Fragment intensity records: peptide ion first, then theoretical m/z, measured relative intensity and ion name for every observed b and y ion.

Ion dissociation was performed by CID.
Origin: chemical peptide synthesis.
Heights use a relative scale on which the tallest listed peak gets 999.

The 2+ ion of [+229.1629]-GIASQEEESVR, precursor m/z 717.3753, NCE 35
274.1874  50 [y2]
287.1917  470 [b1]
310.1559  40 [y5 2+]
361.2194  579 [y3]
400.2757  559 [b2]
438.7065  40 [y7 2+]
471.3128  569 [b3]
490.2620  769 [y4]
558.3448  320 [b4]
619.3046  729 [y5]
686.4034  589 [b5]
748.3472  190 [y6]
815.4460  999 [b6]
876.4058  140 [y7]
944.4886  929 [b7]
963.4378  529 [y8]
1034.4749  809 [y9]
1073.5312  789 [b8]
1147.5590  200 [y10]
1160.5632  360 [b9]
1259.6317  220 [b10]

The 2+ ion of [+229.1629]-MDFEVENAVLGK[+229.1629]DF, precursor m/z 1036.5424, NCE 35
361.2107  30 [b1]
476.2376  320 [b2]
489.7947  20 [y7 2+]
623.3060  40 [b3]
638.3711  50 [y3]
660.8717  10 [y10 2+]
695.3926  270 [y4]
725.3930  50 [y11 2+]
752.3486  200 [b4]
798.9272  40 [y12 2+]
808.4766  350 [y5]
851.4171  180 [b5]
896.4894  210 [b12 2+]
907.5450  230 [y6]
954.0029  999 [b13 2+]
978.5822  110 [y7]
980.4597  400 [b6]
1092.6251  110 [y8]
1094.5026  120 [b7]
1165.5397  160 [b8]
1221.6677  90 [y9]
1264.6082  140 [b9]
1320.7361  80 [y10]
1377.6921  150 [b10]
1434.7136  40 [b11]
1449.7787  70 [y11]
1596.8470  100 [y12]

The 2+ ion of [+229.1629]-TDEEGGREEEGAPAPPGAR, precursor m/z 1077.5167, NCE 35
446.2448  170 [b2]
461.7407  11 [y10 2+]
497.2831  102 [y5]
568.3202  57 [y6]
575.2874  79 [b3]
616.7833  23 [b9 2+]
665.3729  114 [y7]
668.8339  68 [y13 2+]
704.3300  125 [b4]
725.8553  102 [y15 2+]
736.4100  34 [y8]
761.3515  45 [b5]
790.3766  170 [y16 2+]
793.4315  363 [y9]
793.8602  148 [b13 2+]
818.3729  34 [b6]
829.3788  23 [b14 2+]
854.8979  999 [y17 2+]
912.4114  91 [y18 2+]
922.4741  284 [y10]
926.4315  34 [b16 2+]
954.9423  102 [b17 2+]
974.4741  114 [b7]
990.4608  556 [b18 2+]
1051.5167  250 [y11]
1103.5166  34 [b8]
1180.5593  68 [y12]
1232.5592  91 [b9]
1361.6018  261 [b10]
1450.7034  204 [y15]
1489.6604  68 [b12]
1579.7460  23 [y16]
1586.7131  11 [b13]
1657.7502  170 [b14]
1708.7886  68 [y17]
1754.8031  11 [b15]
1979.9144  159 [b18]

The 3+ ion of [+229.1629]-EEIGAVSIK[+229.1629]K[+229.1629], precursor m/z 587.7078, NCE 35
188.6415  30 [y1 2+]
359.2128  250 [b1]
367.2704  140 [y2 2+]
376.2757  370 [y1]
423.8125  220 [y3 2+]
467.3285  529 [y4 2+]
488.2554  609 [b2]
516.8627  270 [y5 2+]
552.3813  150 [y6 2+]
580.8920  390 [y7 2+]
601.3395  210 [b3]
637.4340  949 [y8 2+]
658.3609  190 [b4]
693.4238  519 [b9 2+]
701.9553  999 [y9 2+]
729.3980  350 [b5]
733.5336  240 [y2]
828.4664  300 [b6]
846.6177  70 [y3]
915.4985  110 [b7]
933.6497  260 [y4]
1028.5825  40 [b8]
1032.7181  60 [y5]
1103.7552  20 [y6]
1160.7767  60 [y7]

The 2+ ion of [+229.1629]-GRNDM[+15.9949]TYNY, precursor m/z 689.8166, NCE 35
287.1917  10 [b1]
296.1241  50 [y2]
336.6850  320 [b4 2+]
410.2027  40 [b5 2+]
443.2928  70 [b2]
459.1874  30 [y3]
460.7265  110 [b6 2+]
542.2582  150 [b7 2+]
557.3357  40 [b3]
560.2351  30 [y4]
599.2796  999 [b8 2+]
672.3627  899 [b4]
707.2705  80 [y5]
819.3981  20 [b5]
920.4457  30 [b6]
1083.5090  80 [b7]
1197.5520  10 [b8]

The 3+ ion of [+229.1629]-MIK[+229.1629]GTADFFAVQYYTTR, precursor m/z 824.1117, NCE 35
361.2107  50 [b1]
377.2143  30 [y3]
416.2800  40 [b3 2+]
444.7907  40 [b4 2+]
474.2948  50 [b2]
495.3145  90 [b5 2+]
530.8331  100 [b6 2+]
540.2776  70 [y4]
588.3466  999 [b7 2+]
648.3246  30 [y10 2+]
661.8808  370 [b8 2+]
703.3409  140 [y5]
705.8381  30 [y11 2+]
735.4150  300 [b9 2+]
770.9335  400 [b10 2+]
791.8804  440 [y13 2+]
831.3995  110 [y6]
884.4970  230 [b12 2+]
888.5741  10 [b4]
930.4680  170 [y7]
966.0287  100 [b13 2+]
989.6218  20 [b5]
999.0201  100 [y15 2+]
1001.5051  200 [y8]
1047.5603  40 [b14 2+]
1055.5621  140 [y16 2+]
1060.6589  20 [b6]
1098.0842  20 [b15 2+]
1148.5735  200 [y9]
1175.6858  30 [b7]
1295.6418  330 [y10]
1322.7543  20 [b8]
1410.6688  50 [y11]
1481.7059  30 [y12]
1540.8597  10 [b10]
1639.7751  40 [y14]

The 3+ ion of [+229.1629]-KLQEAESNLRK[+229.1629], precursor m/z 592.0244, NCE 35
188.6415  16 [y1 2+]
300.2076  16 [b3 2+]
323.2341  16 [y3 2+]
358.2652  16 [b1]
364.7289  32 [b4 2+]
376.2757  419 [y1]
380.2556  32 [y4 2+]
400.2474  32 [b5 2+]
423.7716  999 [y5 2+]
464.7687  48 [b6 2+]
471.3492  242 [b2]
488.2929  32 [y6 2+]
508.2847  32 [b7 2+]
523.8114  758 [y7 2+]
532.3768  64 [y2]
565.3062  81 [b8 2+]
599.4078  113 [b3]
621.8482  48 [b9 2+]
652.3620  467 [y9 2+]
699.8987  306 [b10 2+]
708.9041  854 [y10 2+]
728.4504  306 [b4]
799.4875  210 [b5]
846.5359  48 [y5]
928.5301  338 [b6]
975.5784  16 [y6]
1015.5621  16 [b7]
1046.6156  32 [y7]
1129.6051  16 [b8]
1175.6582  16 [y8]

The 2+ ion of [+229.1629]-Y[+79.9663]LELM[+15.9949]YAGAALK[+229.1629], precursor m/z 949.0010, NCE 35
376.2757  799 [y1]
473.1999  340 [b1]
489.3598  470 [y2]
560.3969  509 [y3]
586.2839  230 [b2]
631.4340  240 [y4]
656.3626  10 [y10 2+]
688.4555  999 [y5]
715.3265  679 [b3]
759.4926  679 [y6]
828.4106  769 [b4]
922.5559  869 [y7]
975.4460  440 [b5]
1069.5913  280 [y8]
1138.5093  360 [b6]
1182.6754  330 [y9]
1209.5464  549 [b7]
1266.5679  180 [b8]
1311.7180  190 [y10]
1337.6050  400 [b9]
1408.6421  340 [b10]
1424.8020  210 [y11]
1521.7262  450 [b11]

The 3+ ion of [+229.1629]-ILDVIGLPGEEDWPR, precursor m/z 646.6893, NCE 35
272.1717  70 [y2]
458.2510  80 [y3]
493.2223  999 [y8 2+]
549.7643  90 [y9 2+]
571.3653  90 [b3]
573.2780  60 [y4]
578.2751  120 [y10 2+]
634.8171  40 [y11 2+]
670.4337  130 [b4]
702.3206  40 [y5]
783.5178  150 [b5]
831.3632  30 [y6]
840.5392  799 [b6]
888.3846  70 [y7]
953.6233  629 [b7]
985.4374  819 [y8]
1098.5215  10 [y9]
1155.5430  40 [y10]
1480.8097  10 [b12]

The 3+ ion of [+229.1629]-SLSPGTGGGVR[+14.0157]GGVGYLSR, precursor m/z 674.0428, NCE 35
262.1510  20 [y2]
298.1635  10 [y5 2+]
317.2022  210 [b1]
375.2350  40 [y3]
376.2085  50 [y7 2+]
430.2863  230 [b2]
489.7776  130 [y9 2+]
517.3184  519 [b3]
538.2984  30 [y4]
539.3118  40 [y10 2+]
567.8226  10 [y11 2+]
595.3198  210 [y5]
596.3333  70 [y12 2+]
606.8485  120 [b11 2+]
614.3711  30 [b4]
624.8440  80 [y13 2+]
635.3593  80 [b12 2+]
663.8700  160 [b13 2+]
694.3882  70 [y6]
703.8786  50 [y15 2+]
713.4042  110 [b14 2+]
741.9149  220 [b15 2+]
751.4097  210 [y7]
752.4050  939 [y16 2+]
772.4402  120 [b6]
795.9210  569 [y17 2+]
808.4312  689 [y8]
823.4466  949 [b16 2+]
829.4617  80 [b7]
852.4630  539 [y18 2+]
879.9886  699 [b17 2+]
886.4832  140 [b8]
923.5046  999 [b18 2+]
943.5046  240 [b9]
1042.5730  180 [b10]
1077.6163  10 [y10]
1191.6593  50 [y12]
1248.6808  20 [y13]